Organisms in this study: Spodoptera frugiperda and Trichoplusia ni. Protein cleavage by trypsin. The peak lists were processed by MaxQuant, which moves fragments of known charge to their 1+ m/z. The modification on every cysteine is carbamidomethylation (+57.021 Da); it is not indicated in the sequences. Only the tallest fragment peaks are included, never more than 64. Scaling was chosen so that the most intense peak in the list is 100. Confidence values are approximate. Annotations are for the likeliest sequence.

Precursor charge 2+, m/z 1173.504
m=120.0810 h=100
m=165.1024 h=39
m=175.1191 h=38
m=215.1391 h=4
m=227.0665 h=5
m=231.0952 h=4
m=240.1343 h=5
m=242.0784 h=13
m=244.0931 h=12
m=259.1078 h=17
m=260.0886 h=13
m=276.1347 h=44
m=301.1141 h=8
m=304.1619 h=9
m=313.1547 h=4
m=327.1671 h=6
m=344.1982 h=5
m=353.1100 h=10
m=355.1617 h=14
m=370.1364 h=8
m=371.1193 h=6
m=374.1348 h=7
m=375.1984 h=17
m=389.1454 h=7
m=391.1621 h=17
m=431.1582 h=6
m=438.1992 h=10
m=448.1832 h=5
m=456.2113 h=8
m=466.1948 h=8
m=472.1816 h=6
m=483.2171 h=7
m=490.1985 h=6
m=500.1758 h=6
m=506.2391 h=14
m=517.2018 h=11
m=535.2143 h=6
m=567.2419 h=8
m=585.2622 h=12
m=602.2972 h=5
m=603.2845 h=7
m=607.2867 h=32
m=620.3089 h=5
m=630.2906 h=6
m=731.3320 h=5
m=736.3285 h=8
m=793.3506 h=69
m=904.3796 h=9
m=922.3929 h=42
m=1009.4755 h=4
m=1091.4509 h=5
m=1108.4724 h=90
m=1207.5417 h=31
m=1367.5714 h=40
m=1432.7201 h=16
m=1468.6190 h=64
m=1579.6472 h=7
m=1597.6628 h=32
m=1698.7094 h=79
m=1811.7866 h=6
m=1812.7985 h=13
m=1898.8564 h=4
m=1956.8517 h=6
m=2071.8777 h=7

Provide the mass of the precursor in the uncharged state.
2344.993 Da [(m/z − 1.00728) × 2].

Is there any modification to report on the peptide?
Negative.

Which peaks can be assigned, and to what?
175.12 y1 +R, 304.16 y2 +E, 375.20 y3 +A, 506.24 y4 +M, 607.29 y5 +T, 736.33 y6 +E, 793.35 y7 +G, 922.39 y8 +E, 1108.47 y9 +W, 1207.54 y10 +V, 1367.57 y11 +C, 1468.62 y12 +T, 1597.66 y13 +E, 1698.71 y14 +T, 1811.79 y15 +I, 276.13 b2 +FQ, 391.16 b3 +D, 448.18 b4 +G, 535.21 b5 +S, 904.38 y8-H2O, 1091.45 y9-NH3, 1579.65 y13-H2O, 259.11 b2-NH3, 374.13 b3-NH3, 431.16 b4-NH3, 517.20 b5-H2O, 630.29 b6-H2O, 731.33 b7-H2O, 215.14 internal IT, 231.10 internal TE, 242.08 internal DGS-H2O, 244.09 internal QD, 260.09 internal DGS, 301.11 internal QDG, 490.20 internal ETCV, 120.08 imm. F, 1812.80 y15 iso1

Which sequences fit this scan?
FQDGSITETCVWEGETMAER [0.99]